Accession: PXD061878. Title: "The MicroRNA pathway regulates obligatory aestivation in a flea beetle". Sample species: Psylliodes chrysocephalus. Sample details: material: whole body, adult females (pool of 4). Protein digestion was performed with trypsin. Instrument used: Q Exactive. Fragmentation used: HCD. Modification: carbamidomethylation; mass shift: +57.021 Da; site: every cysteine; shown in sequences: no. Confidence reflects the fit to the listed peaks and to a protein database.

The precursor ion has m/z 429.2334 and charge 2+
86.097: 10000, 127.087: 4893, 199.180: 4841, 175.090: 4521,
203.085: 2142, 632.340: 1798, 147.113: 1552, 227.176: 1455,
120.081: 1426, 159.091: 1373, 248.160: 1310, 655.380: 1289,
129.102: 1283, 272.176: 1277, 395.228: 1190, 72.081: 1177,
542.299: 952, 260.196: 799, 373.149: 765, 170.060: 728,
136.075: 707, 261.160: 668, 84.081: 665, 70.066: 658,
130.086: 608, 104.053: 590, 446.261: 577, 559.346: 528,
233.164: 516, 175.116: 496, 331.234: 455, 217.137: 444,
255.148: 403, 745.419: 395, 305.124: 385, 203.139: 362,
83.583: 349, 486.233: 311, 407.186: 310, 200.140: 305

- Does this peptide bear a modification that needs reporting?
  No, none to report.

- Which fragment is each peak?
  147.113 -> y1, 248.160 -> y2, 395.228 -> y3, 542.299 -> y4, 655.380 -> y5, 203.085 -> b2, 129.102 -> y1-H2O, 130.086 -> y1-NH3, 175.090 -> a2, 233.164 -> int. LF-CO, 261.160 -> int. LF, 84.081 -> immonium K-NH3, 86.097 -> immonium L/I, 104.053 -> immonium M, 120.081 -> immonium F

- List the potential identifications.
  1) AMLFFTK 0.99

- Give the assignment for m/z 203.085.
  The identity of the m/z 203.085 peak is b2: the first 2 residues (AM), charge 1+.

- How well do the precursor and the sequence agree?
  Error +0.6 ppm vs. calculated m/z 429.2331.

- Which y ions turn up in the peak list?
  y1, y2, y3, y4 and y5.